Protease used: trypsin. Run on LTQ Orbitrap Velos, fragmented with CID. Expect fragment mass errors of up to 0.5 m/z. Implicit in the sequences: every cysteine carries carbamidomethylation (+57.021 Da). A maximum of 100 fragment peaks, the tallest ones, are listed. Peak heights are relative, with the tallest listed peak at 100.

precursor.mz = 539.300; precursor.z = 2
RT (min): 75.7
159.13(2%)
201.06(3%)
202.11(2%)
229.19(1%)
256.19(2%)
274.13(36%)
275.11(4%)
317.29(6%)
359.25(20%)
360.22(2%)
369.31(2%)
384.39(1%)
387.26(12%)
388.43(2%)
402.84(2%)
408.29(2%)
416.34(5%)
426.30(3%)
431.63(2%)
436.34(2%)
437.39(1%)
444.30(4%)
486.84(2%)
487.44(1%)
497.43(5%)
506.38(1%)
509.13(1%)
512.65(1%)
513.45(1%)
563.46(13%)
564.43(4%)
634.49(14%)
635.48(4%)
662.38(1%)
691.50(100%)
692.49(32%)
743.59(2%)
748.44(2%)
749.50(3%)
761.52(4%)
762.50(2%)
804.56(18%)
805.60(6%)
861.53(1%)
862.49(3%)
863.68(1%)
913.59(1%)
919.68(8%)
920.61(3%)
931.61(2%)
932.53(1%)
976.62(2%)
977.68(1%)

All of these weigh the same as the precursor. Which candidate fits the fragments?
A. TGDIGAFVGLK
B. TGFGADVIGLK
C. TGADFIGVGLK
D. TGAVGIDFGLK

Candidate A: TGDIGAFVGLK. Matching the b and y ions to the spectrum gives 16 for A, 6 for B, 8 for C and 8 for D.

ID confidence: 99%
Fragment annotation: 256.19 [b3-H2O], 274.13 [b3], 317.29 [y3], 359.25 [a4], 387.26 [b4], 388.43 [b4 isotope], 416.34 [y4], 426.30 [b5-H2O], 444.30 [b5], 497.43 [b6-H2O], 563.46 [y5], 564.43 [y5 isotope], 634.49 [y6], 635.48 [y6 isotope], 691.50 [y7], 692.49 [y7 isotope], 761.52 [b8], 762.50 [b8 isotope], 804.56 [y8], 805.60 [y8 isotope], 919.68 [y9], 920.61 [y9 isotope], 931.61 [b10], 932.53 [b10 isotope]